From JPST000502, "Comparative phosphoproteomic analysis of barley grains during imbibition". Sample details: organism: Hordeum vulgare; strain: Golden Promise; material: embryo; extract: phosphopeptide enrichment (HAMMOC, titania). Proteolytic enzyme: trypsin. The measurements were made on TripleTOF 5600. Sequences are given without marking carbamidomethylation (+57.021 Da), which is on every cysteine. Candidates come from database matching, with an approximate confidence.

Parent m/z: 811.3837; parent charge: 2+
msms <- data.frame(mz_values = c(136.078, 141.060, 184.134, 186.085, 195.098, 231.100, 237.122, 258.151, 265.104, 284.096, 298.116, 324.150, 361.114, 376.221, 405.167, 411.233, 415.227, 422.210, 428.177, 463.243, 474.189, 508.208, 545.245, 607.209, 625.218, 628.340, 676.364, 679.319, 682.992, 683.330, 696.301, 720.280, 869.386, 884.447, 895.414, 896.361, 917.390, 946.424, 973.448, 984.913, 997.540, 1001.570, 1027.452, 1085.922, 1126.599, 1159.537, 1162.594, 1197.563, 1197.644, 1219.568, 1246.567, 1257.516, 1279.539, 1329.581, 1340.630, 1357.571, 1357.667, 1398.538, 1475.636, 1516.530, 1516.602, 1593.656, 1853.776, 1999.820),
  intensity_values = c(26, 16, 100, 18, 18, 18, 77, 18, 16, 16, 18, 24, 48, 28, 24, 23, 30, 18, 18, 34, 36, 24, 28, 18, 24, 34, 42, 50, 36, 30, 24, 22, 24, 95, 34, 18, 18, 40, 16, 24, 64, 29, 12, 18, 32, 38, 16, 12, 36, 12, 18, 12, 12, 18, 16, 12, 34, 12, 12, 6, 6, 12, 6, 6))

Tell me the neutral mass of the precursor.
Subtract 1.00728 from the m/z and multiply the result by 2: 1620.753 Da.

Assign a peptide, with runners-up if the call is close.
#1 TYCAEIAHNVSTQK: 99%

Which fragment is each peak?
136.078: immonium Y | 237.122: a2 | 376.221: y3 | 463.243: y4 | 607.209: b5-H2O | 625.218: b5 | 676.364: y6 | 679.319: y12²⁺ | 884.447: y8 | 946.424: b8 | 997.540: y9 | 1126.599: y10 | 1159.537: b10 | 1197.644: y11 | 1246.567: b11 | 1329.581: b12-H2O | 1340.630: y12-NH3 | 1357.667: y12 | 1475.636: b13

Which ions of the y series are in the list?
y3, y4, y6, y8, y9, y10, y11 and y12.

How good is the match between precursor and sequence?
Referenced to the computed m/z of 811.3856, the error is -2.3 ppm.